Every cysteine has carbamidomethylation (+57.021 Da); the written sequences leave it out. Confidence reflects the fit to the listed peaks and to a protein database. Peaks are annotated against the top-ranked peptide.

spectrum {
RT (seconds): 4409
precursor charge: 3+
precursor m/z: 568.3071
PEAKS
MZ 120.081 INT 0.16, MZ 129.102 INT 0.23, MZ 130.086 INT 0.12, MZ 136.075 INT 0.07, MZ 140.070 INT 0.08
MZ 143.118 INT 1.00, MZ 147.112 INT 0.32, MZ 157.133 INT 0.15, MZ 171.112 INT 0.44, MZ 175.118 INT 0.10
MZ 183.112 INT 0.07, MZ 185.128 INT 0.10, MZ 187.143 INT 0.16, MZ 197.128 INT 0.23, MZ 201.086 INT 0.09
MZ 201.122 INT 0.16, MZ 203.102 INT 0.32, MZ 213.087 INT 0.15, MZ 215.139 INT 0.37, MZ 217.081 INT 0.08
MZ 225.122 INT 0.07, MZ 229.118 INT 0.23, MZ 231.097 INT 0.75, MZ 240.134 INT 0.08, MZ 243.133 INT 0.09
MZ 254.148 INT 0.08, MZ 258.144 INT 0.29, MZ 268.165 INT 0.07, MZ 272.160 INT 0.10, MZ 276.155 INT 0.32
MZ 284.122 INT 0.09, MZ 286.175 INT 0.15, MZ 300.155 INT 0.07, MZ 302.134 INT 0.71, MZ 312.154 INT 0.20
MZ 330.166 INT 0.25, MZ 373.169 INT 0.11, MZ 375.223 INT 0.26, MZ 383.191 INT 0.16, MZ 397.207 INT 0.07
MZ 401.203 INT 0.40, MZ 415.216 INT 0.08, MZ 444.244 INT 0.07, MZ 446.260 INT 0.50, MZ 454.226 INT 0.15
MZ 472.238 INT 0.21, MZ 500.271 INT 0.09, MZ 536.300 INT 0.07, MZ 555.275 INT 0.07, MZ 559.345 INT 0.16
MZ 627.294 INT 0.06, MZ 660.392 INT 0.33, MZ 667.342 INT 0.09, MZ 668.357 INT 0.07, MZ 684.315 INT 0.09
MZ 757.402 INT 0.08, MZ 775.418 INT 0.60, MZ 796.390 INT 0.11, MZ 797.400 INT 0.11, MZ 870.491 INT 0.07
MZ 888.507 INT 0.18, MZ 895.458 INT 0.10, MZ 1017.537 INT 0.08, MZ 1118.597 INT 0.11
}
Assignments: y1 (147.11), y2 (276.16), y3 (375.22), y4 (446.26), y5 (559.35), y6 (660.39), y7 (775.42), y8 (888.51), y9 (1017.54), y10 (1118.60), b2 (171.11), b3 (272.16), b4 (401.20), b5 (472.24), y1-H2O (129.10), y1-NH3 (130.09), y2-H2O (258.14), y7-H2O (757.40), y8-H2O (870.49), y9-H2O^2+ (500.27), b3-H2O (254.15), b4-H2O (383.19), b5-H2O (454.23), b7-H2O (668.36), b8-H2O (797.40), a2 (143.12), a5 (444.24), internal AI-CO (157.13), internal VT-H2O (183.11), internal AI (185.13), internal IT-CO (187.14), internal IT-H2O (197.13), internal EA (201.09), internal VT (201.12), internal TE-CO (203.10), internal TE-H2O (213.09), internal IT (215.14), internal DT (217.08), internal EI-H2O (225.12), internal ID (229.12), internal TE (231.10), internal EI (243.13), internal AIT-H2O (268.17), internal TEA-H2O (284.12), internal AIT (286.18), internal AVE (300.16), internal TEA (302.13), internal VTE-H2O (312.15), internal VTE (330.17), internal TEAI (415.22)
Interpretation: AVTEAITEIDTIAVEK
Reliability: 0.99
PTMs: none; Elemental formula: C74H127N17O28; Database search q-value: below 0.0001; Measured neutral mass: 1701.899 Da

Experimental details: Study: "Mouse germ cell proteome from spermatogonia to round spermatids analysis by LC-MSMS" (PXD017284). Source species: Mus musculus. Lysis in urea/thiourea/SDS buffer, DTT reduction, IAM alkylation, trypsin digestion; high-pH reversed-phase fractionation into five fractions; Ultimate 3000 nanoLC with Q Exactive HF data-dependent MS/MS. Digest: trypsin. The peptide ions were fragmented by HCD; the mass spectrometer was Q Exactive HF.